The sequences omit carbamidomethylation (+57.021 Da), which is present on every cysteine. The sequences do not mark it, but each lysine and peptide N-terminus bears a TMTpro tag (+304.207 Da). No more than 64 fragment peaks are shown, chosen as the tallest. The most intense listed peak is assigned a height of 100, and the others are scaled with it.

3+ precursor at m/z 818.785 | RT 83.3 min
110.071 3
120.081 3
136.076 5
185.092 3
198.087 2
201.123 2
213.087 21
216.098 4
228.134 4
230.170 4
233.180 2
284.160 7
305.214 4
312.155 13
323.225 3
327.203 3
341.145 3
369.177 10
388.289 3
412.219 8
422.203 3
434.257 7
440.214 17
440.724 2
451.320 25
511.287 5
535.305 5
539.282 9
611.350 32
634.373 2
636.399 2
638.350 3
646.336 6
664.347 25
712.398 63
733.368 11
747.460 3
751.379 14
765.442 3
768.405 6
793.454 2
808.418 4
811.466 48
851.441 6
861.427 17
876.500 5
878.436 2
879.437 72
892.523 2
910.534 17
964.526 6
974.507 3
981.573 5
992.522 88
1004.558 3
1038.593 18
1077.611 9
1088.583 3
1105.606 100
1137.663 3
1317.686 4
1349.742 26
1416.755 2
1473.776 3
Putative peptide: ETESQLLPDVGAVVTCK
Confidence in the match: high, 99%
PTMs: only the fixed ones
Theoretical neutral mass: 2453.3333 Da
Bond coverage: 15 of 16
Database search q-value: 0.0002
Labelled peaks: 451.320 y1, 611.350 y2, 712.398 y3, 811.466 y4, 910.534 y5, 981.573 y6, 1038.593 y7, 1137.663 y8, 1349.742 y10, 434.257 b1, 535.305 b2, 664.347 b3, 751.379 b4, 879.437 b5, 992.522 b6, 1105.606 b7, 1317.686 b9, 1416.755 b10, 1473.776 b11, 793.454 y4-H2O, 892.523 y5-H2O, 511.287 y7-NH3^2, 646.336 b3-H2O, 733.368 b4-H2O, 861.427 b5-H2O, 974.507 b6-H2O, 1088.583 b7-NH3, 851.441 a5, 964.526 a6, 1077.611 a7, 185.092 PD-CO internal, 198.087 SQ-H2O internal, 201.123 VT internal, 213.087 PD internal, 216.098 SQ internal, 228.134 VGA internal, 312.155 PDV internal, 327.203 VGAV internal, 369.177 PDVG internal, 440.214 PDVGA internal, 539.282 PDVGAV internal, 305.214 intact tag

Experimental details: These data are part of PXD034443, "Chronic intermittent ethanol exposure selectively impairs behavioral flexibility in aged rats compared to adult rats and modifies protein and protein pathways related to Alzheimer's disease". Organism(s): Rattus norvegicus. Sample details: material: hippocampus; time: young adult (8 weeks old at start); tmt mix: ethanol gavage and water gavage rats; fraction: 23. The digestion used trypsin. Instrument | Q Exactive HF.